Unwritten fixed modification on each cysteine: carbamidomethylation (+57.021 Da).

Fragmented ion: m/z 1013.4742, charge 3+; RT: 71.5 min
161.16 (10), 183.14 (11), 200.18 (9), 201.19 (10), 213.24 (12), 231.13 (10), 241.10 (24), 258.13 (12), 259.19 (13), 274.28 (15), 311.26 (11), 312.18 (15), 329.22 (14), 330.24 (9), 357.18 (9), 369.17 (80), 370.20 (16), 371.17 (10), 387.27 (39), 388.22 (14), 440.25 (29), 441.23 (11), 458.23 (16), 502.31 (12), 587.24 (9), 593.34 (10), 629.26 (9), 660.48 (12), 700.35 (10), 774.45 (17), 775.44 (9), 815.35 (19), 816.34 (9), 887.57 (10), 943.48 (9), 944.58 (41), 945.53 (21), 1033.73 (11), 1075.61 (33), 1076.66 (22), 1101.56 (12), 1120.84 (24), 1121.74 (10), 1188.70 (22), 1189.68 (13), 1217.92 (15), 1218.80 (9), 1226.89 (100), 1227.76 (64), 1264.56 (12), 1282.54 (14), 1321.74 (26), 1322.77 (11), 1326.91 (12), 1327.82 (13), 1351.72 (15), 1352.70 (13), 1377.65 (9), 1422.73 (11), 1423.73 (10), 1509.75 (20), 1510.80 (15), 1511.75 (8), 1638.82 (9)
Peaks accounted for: -
Sequence: unknown
Precursor neutral mass: 3037.401 Da

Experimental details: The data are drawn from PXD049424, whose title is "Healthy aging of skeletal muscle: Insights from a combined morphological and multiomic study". Sample from Homo sapiens. Protease for the digest: trypsin. The mass spectrometer used was Orbitrap Fusion Lumos, with HCD as the fragmentation method. Expect fragment mass errors of up to 0.5 m/z.